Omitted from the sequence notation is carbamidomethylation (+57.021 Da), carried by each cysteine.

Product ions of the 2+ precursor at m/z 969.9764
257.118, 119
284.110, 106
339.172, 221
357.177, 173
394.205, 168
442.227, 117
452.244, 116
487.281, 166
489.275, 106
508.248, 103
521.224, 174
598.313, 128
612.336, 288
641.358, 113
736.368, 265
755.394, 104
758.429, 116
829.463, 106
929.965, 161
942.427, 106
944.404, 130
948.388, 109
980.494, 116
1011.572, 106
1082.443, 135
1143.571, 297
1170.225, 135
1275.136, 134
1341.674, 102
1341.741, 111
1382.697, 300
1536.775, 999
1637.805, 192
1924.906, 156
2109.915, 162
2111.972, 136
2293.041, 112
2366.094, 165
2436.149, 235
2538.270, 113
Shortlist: {"VDSTPGPAAYMLPVVMGPH": "80%"}
Peak identities:
y15	1536.78
y13	1382.70
y10	1143.57
y7	736.37
y16	1637.81
int(PGPAA)	394.21
y9	980.49

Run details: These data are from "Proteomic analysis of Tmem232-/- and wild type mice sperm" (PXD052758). Species of origin: Mus musculus. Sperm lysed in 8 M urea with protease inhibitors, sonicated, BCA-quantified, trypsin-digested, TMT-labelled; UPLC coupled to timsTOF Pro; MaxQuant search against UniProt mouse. Recorded for this sample: material: sperm from caudal epididymis; time: 8 weeks old; multiplexed genotypes: Tmem232 knockout and wild type. Proteins were subjected to digestion with trypsin. Data acquired on timsTOF Pro. Fragment m/z values are singly charged equivalents where a charge could be assigned, and as recorded otherwise.